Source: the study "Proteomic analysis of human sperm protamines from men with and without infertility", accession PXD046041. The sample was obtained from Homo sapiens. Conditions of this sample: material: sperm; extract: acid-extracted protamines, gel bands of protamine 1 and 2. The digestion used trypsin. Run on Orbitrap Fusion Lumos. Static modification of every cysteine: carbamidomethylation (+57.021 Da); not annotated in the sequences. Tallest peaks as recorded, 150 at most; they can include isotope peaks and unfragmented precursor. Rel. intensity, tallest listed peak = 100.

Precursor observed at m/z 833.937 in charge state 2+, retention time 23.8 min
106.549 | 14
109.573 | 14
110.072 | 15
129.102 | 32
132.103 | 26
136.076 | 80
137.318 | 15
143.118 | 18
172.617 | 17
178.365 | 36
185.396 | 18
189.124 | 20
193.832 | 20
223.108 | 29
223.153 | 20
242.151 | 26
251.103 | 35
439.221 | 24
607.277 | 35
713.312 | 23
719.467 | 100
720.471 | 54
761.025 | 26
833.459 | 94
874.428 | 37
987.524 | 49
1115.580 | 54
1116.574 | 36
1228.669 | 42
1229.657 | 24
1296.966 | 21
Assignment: KYEADPIGIAGLYSGI
Est. probability: 0.90
Modified residues: none
Theoretical neutral mass: 1665.8614 Da
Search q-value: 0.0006
Protein: Probable inactive ribonuclease-like protein 13 (RNASE13, Q5GAN3)
Location: 141-156
Measured neutral mass: 1665.859 Da
Stretches of unproven order: K1-D5, P6-G8, A10-G11, Y13-S14
Fragment annotation: 132.103 y1, 136.076 Y immonium, 189.124 y2, 223.108 int. YS-CO, 242.151 int. GIA, 251.103 int. YS, 439.221 y4, 607.277 b5, 874.428 b8, 987.524 b9, 1115.580 b11, 1116.574 b11 iso1, 1228.669 b12